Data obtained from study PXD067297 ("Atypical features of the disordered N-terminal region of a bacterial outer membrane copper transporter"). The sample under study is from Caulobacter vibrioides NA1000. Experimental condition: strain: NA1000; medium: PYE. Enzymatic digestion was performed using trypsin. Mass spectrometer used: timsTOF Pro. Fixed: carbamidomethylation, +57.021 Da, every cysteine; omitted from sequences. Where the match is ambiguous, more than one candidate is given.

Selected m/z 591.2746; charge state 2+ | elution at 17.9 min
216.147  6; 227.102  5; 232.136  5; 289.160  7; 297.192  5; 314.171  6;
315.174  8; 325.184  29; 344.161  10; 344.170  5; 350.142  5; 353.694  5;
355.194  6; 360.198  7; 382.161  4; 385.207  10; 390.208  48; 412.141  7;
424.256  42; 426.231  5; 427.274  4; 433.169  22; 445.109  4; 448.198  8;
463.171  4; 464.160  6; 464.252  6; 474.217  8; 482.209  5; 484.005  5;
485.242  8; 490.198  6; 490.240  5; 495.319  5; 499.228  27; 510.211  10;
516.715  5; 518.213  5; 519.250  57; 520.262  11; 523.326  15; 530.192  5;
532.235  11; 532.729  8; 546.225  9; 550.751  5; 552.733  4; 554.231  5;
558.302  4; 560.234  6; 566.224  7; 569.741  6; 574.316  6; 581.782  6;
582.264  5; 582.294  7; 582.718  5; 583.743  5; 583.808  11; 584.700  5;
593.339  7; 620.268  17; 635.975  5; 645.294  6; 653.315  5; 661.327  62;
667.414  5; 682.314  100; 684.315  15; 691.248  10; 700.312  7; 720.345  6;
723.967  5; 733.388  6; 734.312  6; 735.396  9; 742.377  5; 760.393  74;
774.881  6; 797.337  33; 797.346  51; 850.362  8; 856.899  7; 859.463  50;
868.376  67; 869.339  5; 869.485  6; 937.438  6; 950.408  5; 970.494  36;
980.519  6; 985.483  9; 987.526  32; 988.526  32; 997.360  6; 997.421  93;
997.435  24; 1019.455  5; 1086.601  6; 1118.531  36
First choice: ALEADYETGGR (confident, 99%)
Modifications: none; Monoisotopic mass: 1180.5360 Da; Precursor mass error: -1.2 ppm; Bond coverage: 8 of 10; Protein match: Alkaline phosphatase (CCNA_02545, A0A0H3CCE1); Residues: 231-241; Protein's organism: Caulobacter vibrioides
Fragment matches:
289.160  y3 +GGR
390.208  y4 +T
519.250  y5 +E
682.314  y6 +Y
797.346  y7 +D
868.376  y8 +A
997.421  y9 +E
314.171  b3 +ALE
385.207  b4 +A
950.408  b9
850.362  y8-H2O
582.264  prec-H2O^2